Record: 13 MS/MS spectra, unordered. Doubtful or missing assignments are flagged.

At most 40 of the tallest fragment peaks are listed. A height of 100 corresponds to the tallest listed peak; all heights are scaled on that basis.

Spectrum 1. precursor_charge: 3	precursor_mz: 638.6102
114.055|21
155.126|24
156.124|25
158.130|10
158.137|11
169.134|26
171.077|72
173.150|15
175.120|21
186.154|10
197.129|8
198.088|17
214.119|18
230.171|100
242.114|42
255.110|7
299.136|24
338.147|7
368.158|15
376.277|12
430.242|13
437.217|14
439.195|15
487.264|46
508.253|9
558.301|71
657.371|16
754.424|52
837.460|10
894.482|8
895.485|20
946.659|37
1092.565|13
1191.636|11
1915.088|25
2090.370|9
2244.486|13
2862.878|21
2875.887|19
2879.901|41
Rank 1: (ac)-AGAGSAAVS(ph)GAGT(ph)PVAGPTGR
P(correct): 70%
Lower-ranked matches: (ac)-AGAGS(ph)AAVSGAGT(ph)PVAGPTGR [25%]
Same sequence; the site is what is uncertain.
Identified fragments, taking the likeliest candidate: 175.120 y1 | 430.242 y4 | 487.264 y5 | 558.301 y6 | 657.371 y7 | 754.424 y8 | 114.055 b1 | 171.077 b2 | 242.114 b3 | 299.136 b4 | 837.460 y9-H3PO4 | 894.482 y10-H3PO4 | 368.158 b5-H2O | 439.195 b6-H2O | 214.119 a3 | 169.134 internal-PV-CO | 197.129 internal-PV

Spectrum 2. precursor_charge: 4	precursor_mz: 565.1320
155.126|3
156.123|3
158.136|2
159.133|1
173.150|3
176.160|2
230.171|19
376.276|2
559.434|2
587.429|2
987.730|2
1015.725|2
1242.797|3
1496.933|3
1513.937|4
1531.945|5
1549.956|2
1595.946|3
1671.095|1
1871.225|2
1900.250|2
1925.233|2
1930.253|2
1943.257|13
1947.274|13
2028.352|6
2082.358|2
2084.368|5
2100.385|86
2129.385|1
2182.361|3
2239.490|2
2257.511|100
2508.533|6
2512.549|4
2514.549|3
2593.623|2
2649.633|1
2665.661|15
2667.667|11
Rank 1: (tmt)-AK(tmt)K(tmt)PAAAAGAK(tmt)K(tmt)
P(correct): 40%
Lower-ranked matches: (tmt)-K(tmt)PAAAAGAK(tmt)K(tmt)AK(tmt) [10%]
More than one peptide fits the precursor and some of the fragments.
Identified fragments, taking the likeliest candidate: 376.276 y1 | 1242.797 y9 | 1015.725 b3 | 987.730 a3 | 2257.511 parent | 230.171 whole tag

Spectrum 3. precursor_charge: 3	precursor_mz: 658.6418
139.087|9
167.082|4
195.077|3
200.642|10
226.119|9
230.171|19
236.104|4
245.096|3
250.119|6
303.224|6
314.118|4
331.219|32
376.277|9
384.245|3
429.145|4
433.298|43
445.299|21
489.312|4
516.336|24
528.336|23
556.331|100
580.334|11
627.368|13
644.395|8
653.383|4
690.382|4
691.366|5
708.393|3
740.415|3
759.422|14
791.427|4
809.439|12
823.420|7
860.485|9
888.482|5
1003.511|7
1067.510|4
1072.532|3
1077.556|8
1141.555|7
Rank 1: (tmt)-TPQPSS(ph)PM(ox)DQM(ox)GK(tmt)
P(correct): 98%
Identified fragments: 376.277 y1 | 433.298 y2 | 580.334 y3 | 708.393 y4 | 823.420 y5 | 1067.510 y7 | 331.219 b1 | 556.331 b3 | 653.383 b4 | 740.415 b5 | 516.336 y3-CH4SO | 644.395 y4-CH4SO | 690.382 y4-H2O | 691.366 y4-NH3 | 759.422 y5-CH4SO | 1003.511 y7-CH4SO | 809.439 b6-H3PO4 | 303.224 a1 | 528.336 a3 | 226.119 internal-PQ | 245.096 internal-PM(ox) | 230.171 whole tag

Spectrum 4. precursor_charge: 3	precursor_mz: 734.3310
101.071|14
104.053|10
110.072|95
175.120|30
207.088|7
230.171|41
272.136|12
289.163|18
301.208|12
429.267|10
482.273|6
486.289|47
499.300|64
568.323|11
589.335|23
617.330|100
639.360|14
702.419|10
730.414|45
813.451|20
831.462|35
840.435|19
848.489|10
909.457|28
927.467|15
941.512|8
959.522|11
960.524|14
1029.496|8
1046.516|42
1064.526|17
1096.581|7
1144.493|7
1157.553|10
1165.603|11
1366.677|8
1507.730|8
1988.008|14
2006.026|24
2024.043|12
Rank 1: (tmt)-AGAGMITQHS(ph)SNAS(ph)PINR
P(correct): 95%
Identified fragments: 175.120 y1 | 289.163 y2 | 499.300 y4 | 301.208 b1 | 429.267 b3 | 486.289 b4 | 617.330 b5 | 730.414 b6 | 831.462 b7 | 959.522 b8 | 1096.581 b9 | 272.136 y2-NH3 | 482.273 y4-NH3 | 568.323 y5-H3PO4 | 639.360 y6-H3PO4 | 840.435 y8-H3PO4 | 1144.493 y10-H3PO4 | 813.451 b7-H2O | 941.512 b8-H2O | 1165.603 b10-H3PO4 | 1366.677 b12-H3PO4 | 589.335 a5 | 702.419 a6 | 101.071 Imm-Q | 104.053 Imm-M | 110.072 Imm-H | 230.171 whole tag | 960.524 b8 iso1

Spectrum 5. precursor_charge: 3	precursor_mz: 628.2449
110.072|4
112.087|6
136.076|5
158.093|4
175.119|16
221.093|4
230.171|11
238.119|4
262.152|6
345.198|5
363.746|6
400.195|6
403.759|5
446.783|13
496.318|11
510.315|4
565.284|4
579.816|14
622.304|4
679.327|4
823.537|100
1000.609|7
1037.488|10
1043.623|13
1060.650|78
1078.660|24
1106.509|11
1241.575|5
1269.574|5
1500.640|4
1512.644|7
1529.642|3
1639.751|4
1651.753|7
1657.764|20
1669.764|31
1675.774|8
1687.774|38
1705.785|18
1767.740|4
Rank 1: (tmt)-DGYGGSRDS(ph)YSS(ph)SR
P(correct): 30%
Lower-ranked matches: (tmt)-DGYGGSRDS(ph)YS(ph)SSR [25%]; (tmt)-DGYGGSRDS(ph)Y(ph)SSSR [10%]; (tmt)-DGYGGSRDSYS(ph)S(ph)SR [5%]
Same sequence; the site is what is uncertain.
Identified fragments, taking the likeliest candidate: 175.119 y1 | 262.152 y2 | 345.198 b1 | 565.284 b3 | 622.304 b4 | 679.327 b5 | 1037.488 b8 | 158.093 y1-NH3 | 1106.509 b9-H3PO4 | 1269.574 b10-H3PO4 | 112.087 Imm-R-NH3 | 136.076 Imm-Y | 230.171 whole tag

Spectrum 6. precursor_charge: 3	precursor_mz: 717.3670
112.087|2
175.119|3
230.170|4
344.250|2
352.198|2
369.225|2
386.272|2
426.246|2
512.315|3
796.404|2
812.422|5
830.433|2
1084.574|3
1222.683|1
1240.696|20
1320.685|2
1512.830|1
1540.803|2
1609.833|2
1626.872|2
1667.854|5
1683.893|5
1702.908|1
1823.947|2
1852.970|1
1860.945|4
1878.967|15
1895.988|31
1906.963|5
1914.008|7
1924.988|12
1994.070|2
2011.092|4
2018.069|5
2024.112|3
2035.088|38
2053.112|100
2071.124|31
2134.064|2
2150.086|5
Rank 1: (tmt)-RGS(ph)QGDSK(tmt)QQNGPPR
P(correct): 90%
Lower-ranked matches: (tmt)-RGSQGDS(ph)K(tmt)QQNGPPR [10%]
Same sequence; the site is what is uncertain.
Identified fragments, taking the likeliest candidate: 175.119 y1 | 369.225 y3 | 426.246 y4 | 796.404 y7 | 1240.696 y9 | 1540.803 y12 | 386.272 b1 | 352.198 y3-NH3 | 1222.683 y9-H2O | 1609.833 y13-H3PO4 | 512.315 b3-H3PO4 | 812.422 b6-H3PO4 | 1512.830 b10-H3PO4 | 1626.872 b11-H3PO4 | 1683.893 b12-H3PO4 | 2150.086 parent | 112.087 Imm-R-NH3 | 230.170 whole tag

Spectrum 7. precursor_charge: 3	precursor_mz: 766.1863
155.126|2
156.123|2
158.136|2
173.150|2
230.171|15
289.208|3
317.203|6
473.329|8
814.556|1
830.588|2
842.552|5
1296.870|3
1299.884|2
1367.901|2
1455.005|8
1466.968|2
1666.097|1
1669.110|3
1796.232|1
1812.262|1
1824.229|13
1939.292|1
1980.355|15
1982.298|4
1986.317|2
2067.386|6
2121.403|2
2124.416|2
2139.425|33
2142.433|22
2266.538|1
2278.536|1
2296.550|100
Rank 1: (tmt)-SPAK(tmt)PK(tmt)AVK(tmt)PK(tmt)
P(correct): 99%
Identified fragments: 473.329 y2 | 830.588 y3 | 1455.005 y7 | 1812.262 y8 | 1980.355 y10 | 317.203 b1 | 842.552 b4 | 1296.870 b6 | 1367.901 b7 | 1466.968 b8 | 1824.229 b9 | 289.208 a1 | 814.556 a4 | 1796.232 a9 | 2296.550 parent | 230.171 whole tag

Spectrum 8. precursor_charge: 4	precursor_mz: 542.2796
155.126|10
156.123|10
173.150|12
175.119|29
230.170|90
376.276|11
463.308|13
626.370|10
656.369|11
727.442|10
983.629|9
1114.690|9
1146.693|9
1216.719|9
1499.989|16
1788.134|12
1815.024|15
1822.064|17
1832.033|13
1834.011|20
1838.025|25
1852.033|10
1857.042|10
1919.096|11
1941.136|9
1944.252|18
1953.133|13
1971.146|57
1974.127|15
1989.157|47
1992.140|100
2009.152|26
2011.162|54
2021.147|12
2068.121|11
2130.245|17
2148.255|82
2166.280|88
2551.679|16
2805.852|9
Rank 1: (tmt)-RS(ph)SNVS(ph)YK(tmt)YSK(tmt)
P(correct): 45%
Lower-ranked matches: (tmt)-RSS(ph)NVS(ph)YK(tmt)YSK(tmt) [35%]
Same sequence; the site is what is uncertain.
Identified fragments, taking the likeliest candidate: 376.276 y1 | 463.308 y2 | 626.370 y3 | 983.629 y4 | 1146.693 y5 | 656.369 b4-H3PO4 | 230.170 whole tag

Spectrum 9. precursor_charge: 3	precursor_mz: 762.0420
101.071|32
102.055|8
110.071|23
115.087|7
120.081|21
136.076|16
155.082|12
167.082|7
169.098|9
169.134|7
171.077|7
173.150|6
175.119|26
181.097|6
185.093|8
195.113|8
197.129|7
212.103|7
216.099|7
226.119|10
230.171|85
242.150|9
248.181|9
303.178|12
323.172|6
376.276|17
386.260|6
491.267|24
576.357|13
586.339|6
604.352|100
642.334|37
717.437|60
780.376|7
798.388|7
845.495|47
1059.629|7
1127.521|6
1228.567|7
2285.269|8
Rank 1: (tmt)-SSSLIQLTSQNSS(ph)PNQQR
P(correct): 85%
Lower-ranked matches: (tmt)-SSSLIQLTSQNS(ph)SPNQQR [15%]
Same sequence; the site is what is uncertain.
Identified fragments, taking the likeliest candidate: 175.119 y1 | 303.178 y2 | 642.334 y5 | 491.267 b3 | 604.352 b4 | 717.437 b5 | 845.495 b6 | 1059.629 b8 | 798.388 y7-H3PO4 | 1127.521 y10-H3PO4 | 1228.567 y11-H3PO4 | 586.339 b4-H2O | 576.357 a4 | 212.103 internal-PN | 216.099 internal-SQ | 242.150 internal-IQ | 101.071 Imm-Q | 230.171 whole tag

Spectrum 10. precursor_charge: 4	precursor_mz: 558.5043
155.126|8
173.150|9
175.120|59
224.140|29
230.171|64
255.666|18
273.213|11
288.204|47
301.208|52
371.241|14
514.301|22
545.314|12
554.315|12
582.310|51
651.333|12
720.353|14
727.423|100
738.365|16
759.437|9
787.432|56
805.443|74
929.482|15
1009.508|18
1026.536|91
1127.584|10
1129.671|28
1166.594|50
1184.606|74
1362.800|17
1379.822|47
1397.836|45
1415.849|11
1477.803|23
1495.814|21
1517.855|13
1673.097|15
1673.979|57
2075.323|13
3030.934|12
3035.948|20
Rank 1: (tmt)-APS(ph)DSS(ph)LGTPSDGRPELR
P(correct): 50%
Lower-ranked matches: (tmt)-APS(ph)DS(ph)SLGTPSDGRPELR [25%]; (tmt)-APSDS(ph)S(ph)LGTPSDGRPELR [15%]
Same sequence; the site is what is uncertain.
Identified fragments, taking the likeliest candidate: 175.120 y1 | 288.204 y2 | 514.301 y4 | 224.140 y5 3+ | 727.423 y6 | 929.482 y8 | 1026.536 y9 | 1127.584 y10 | 1184.606 y11 | 301.208 b1 | 1009.508 y9-NH3 | 1166.594 y11-H2O | 582.310 b4-H3PO4 | 273.213 a1 | 230.171 whole tag

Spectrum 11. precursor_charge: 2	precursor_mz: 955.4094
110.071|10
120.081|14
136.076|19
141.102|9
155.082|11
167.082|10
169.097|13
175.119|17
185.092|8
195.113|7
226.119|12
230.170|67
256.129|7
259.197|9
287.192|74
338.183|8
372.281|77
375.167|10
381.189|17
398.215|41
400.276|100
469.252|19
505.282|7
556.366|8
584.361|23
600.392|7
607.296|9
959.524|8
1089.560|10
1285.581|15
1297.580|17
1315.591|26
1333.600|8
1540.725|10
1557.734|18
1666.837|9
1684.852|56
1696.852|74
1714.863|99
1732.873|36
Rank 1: (tmt)-GLPSPYNMSS(ph)APGS(ph)R
P(correct): 65%
Lower-ranked matches: (tmt)-GLPSPYNMS(ph)SAPGS(ph)R [30%]; (tmt)-GLPSPY(ph)NMSSAPGS(ph)R [5%]
Same sequence; the site is what is uncertain.
Identified fragments, taking the likeliest candidate: 175.119 y1 | 287.192 b1 | 400.276 b2 | 584.361 b4 | 1089.560 b8 | 398.215 y4-H3PO4 | 469.252 y5-H3PO4 | 259.197 a1 | 372.281 a2 | 556.366 a4 | 226.119 internal-APG | 375.167 internal-PYN | 136.076 Imm-Y | 230.170 whole tag

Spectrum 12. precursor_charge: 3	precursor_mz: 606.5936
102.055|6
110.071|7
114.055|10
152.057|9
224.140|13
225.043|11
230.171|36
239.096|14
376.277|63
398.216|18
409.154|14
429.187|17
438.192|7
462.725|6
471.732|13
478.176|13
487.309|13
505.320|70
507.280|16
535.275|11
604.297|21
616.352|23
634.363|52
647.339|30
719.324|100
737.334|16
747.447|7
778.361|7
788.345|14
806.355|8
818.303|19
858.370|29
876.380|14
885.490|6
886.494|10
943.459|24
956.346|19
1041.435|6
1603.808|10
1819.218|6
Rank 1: (ac)-AQRHS(ph)DSS(ph)LEEK(tmt)
P(correct): 55%
Lower-ranked matches: (ac)-AQRHSDS(ph)S(ph)LEEK(tmt) [35%]
Same sequence; the site is what is uncertain.
Identified fragments, taking the likeliest candidate: 376.277 y1 | 505.320 y2 | 634.363 y3 | 747.447 y4 | 114.055 b1 | 398.216 b3 | 535.275 b4 | 409.154 b6 2+ | 487.309 y2-H2O | 616.352 y3-H2O | 604.297 b5-H3PO4 | 719.324 b6-H3PO4 | 806.355 b7-H3PO4 | 507.280 a4 | 102.055 Imm-E | 110.071 Imm-H | 230.171 whole tag

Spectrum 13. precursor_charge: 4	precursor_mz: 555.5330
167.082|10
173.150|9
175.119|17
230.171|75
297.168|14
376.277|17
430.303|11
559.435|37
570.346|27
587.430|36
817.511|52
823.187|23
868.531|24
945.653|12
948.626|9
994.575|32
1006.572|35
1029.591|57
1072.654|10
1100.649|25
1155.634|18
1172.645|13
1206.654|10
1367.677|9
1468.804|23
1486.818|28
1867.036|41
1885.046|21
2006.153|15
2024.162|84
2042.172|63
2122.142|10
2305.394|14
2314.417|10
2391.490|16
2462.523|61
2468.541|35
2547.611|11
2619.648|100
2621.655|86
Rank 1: (tmt)-K(tmt)PS(ph)DGS(ph)PDTK(tmt)PSR
P(correct): 90%
Identified fragments: 175.119 y1 | 817.511 y5 | 1029.591 y7 | 587.430 b1 | 1155.634 y9-H3PO4 | 868.531 b4-H3PO4 | 559.435 a1 | 230.171 whole tag

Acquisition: Sample species: Homo sapiens. Digest: trypsin. Instrument used: Q Exactive HF-X. Note that fragments of known charge are reported as if singly charged.